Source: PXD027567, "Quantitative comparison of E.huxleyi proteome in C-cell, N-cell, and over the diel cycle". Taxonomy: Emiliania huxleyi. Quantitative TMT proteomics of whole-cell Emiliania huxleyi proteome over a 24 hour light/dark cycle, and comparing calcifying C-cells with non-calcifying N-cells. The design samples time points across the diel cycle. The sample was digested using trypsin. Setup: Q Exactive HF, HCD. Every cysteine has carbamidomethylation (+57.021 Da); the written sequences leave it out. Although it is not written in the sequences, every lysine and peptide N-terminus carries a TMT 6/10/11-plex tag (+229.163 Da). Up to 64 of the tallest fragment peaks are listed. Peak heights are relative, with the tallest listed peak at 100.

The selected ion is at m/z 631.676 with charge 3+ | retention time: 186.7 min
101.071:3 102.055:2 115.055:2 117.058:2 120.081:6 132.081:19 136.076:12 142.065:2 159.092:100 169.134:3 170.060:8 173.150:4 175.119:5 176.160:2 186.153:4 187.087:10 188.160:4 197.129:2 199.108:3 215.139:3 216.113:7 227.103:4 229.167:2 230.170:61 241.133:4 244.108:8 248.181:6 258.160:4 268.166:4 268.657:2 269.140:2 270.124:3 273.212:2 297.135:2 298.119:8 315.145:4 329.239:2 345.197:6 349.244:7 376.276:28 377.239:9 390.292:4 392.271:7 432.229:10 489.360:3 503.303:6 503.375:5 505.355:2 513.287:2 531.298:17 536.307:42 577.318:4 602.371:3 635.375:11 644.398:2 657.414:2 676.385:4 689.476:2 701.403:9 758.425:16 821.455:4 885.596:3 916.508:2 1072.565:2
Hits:
1. DSVVAGWQWVCK	99%
Modified residues: only the fixed ones
Elemental formula: C81[13C]8H135N19[15N]2O22S
Monoisotopic mass: 1892.0020 Da
Share of listed intensity explained: 63%
Backbone bonds with an ion: 9 of 11
Measured neutral mass: 1892.006 Da
Order not shown by the fragments: V4-A5, W7-Q8
Fragment ions:
m/z 101.07: Q immonium
m/z 159.09: W immonium
m/z 216.11: int(GW-CO)
m/z 230.17: whole tag
m/z 244.11: int(GW)
m/z 268.66: y2++
m/z 315.15: int(WQ)
m/z 345.20: b1
m/z 376.28: y1
m/z 432.23: b2
m/z 503.30: a3
m/z 513.29: b3-H2O
m/z 531.30: b3
m/z 536.31: y2
m/z 635.38: y3
m/z 701.40: b5
m/z 758.43: b6
m/z 821.46: y4
m/z 1072.57: b8